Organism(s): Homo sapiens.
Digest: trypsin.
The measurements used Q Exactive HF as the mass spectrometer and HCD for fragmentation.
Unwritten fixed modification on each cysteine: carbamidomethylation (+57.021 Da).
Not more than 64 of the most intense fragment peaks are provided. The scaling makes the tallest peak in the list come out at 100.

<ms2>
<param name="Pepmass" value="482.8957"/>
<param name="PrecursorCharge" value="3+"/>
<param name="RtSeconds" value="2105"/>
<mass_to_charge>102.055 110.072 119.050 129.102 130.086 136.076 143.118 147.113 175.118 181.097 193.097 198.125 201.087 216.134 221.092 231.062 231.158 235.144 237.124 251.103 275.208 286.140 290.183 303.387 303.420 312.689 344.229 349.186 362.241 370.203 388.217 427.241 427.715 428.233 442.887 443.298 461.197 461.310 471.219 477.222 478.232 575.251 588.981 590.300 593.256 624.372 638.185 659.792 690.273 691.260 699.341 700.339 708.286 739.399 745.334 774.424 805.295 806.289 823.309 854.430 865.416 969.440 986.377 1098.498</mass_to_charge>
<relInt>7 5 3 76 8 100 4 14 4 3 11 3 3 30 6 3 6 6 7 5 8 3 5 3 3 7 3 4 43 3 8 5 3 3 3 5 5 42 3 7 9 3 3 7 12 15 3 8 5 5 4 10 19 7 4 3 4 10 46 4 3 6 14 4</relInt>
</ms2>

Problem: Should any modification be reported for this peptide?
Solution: None to report.

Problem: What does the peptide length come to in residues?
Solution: It contains 12 residues.

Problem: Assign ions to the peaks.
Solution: y(1)+ 147.113 | y(2)+ 275.208 | y(3)+ 362.241 | y(4)+ 461.310 | y(4)++ 231.158 | y(5)+ 624.372 | y(5)++ 312.689 | y(6)+ 739.399 | y(6)++ 370.203 | y(7)+ 854.430 | y(7)++ 427.715 | y(8)+ 969.440 | y(9)+ 1098.498 | y(11)++ 659.792 | b(3)+ 349.186 | b(4)+ 478.232 | b(5)+ 593.256 | b(6)+ 708.286 | b(7)+ 823.309 | b(8)+ 986.377 | y(1)-H2O+ 129.102 | y(1)-NH3+ 130.086 | y(3)-H2O+ 344.229 | y(4)-H2O+ 443.298 | b(4)-NH3+ 461.197 | b(5)-H2O+ 575.251 | b(6)-H2O+ 690.273 | b(6)-NH3+ 691.260 | b(7)-H2O+ 805.295 | b(7)-NH3+ 806.289 | prec-NH3+++ 477.222 | GY-CO internal 193.097 | SK-H2O internal 198.125 | SK internal 216.134 | GY internal 221.092 | DD internal 231.062 | imm(E) 102.055 | imm(Y) 136.076

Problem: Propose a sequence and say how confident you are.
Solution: {"KGYEDDDYVSKK": 0.99}

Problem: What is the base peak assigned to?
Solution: m/z 136.076 is assigned as imm(Y), that is, the immonium ion of tyrosine.